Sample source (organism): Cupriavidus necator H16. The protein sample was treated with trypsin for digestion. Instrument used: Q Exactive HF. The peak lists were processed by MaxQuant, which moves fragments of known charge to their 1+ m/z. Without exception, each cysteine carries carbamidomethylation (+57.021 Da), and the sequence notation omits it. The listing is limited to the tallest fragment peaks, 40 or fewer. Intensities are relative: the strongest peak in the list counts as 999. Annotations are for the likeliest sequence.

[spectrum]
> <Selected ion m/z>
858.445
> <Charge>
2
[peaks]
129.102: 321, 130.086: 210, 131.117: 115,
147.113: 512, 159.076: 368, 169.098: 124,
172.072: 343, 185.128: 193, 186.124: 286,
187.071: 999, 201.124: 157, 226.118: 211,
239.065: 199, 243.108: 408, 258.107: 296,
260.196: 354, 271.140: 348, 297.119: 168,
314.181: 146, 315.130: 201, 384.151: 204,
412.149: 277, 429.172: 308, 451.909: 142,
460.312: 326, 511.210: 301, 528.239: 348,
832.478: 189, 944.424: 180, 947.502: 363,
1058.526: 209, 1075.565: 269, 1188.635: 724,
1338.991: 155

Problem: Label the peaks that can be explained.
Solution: y1-H2O 129.10, y1-NH3 130.09, y1 147.11, a2 159.08, internal-GN 172.07, b2 187.07, internal-TV 201.12, internal-AGN 243.11, b3 258.11, y2 260.20, internal-GNV 271.14, b4-H2O 297.12, b4 315.13, b5-NH3 412.15, b5 429.17, y4 460.31, b6-NH3 511.21, b6 528.24, y8 832.48, y9 947.50, y10-NH3 1058.53, y10 1075.57, y11 1188.64

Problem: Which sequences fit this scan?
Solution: DAAGNVLQDGDTVTVIK - high, 99%